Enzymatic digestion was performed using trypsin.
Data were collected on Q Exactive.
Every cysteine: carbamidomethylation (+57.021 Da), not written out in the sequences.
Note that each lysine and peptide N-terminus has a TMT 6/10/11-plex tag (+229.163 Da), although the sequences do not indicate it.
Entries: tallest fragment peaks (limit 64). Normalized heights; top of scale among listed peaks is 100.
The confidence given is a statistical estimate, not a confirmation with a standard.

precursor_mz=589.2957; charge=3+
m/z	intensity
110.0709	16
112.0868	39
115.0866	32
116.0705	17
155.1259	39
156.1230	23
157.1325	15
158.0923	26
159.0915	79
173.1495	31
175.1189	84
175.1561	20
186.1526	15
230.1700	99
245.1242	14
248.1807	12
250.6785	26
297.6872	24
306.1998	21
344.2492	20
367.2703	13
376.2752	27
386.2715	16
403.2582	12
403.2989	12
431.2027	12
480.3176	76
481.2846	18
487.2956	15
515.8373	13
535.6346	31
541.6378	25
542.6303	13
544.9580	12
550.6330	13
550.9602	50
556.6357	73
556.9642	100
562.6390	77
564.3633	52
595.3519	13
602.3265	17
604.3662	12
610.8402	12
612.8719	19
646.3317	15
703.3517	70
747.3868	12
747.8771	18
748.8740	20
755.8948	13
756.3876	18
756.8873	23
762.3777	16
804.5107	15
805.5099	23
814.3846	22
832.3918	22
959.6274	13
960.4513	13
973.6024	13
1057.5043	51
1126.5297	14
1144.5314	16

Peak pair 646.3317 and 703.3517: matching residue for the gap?
The gap amounts to 57.0200; the matching residue is glycine (G) at residue mass 57.0215.

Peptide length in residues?
12 residues.

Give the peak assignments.
intact tag 230.17
y(1) 175.12
immonium W 159.09
precursor-H3PO4^3 556.64
y(6) 703.35
y(9) 1057.50
immonium R-NH3 112.09
y(1)-NH3 158.09
y(7) 832.39
y(7)-H2O 814.38
b(3)-H3PO4^2 306.20
b(1) 386.27
y(5) 646.33
y(2)-NH3 245.12
y(10)-H3PO4 1126.53
y(8) 960.45
b(9)-H3PO4^2 610.84
b(11)-H3PO4^2 747.39
y(3)-NH3 431.20

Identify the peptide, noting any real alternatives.
RRS[+79.9663]PQEGPTWSR
Estimated probability: 0.99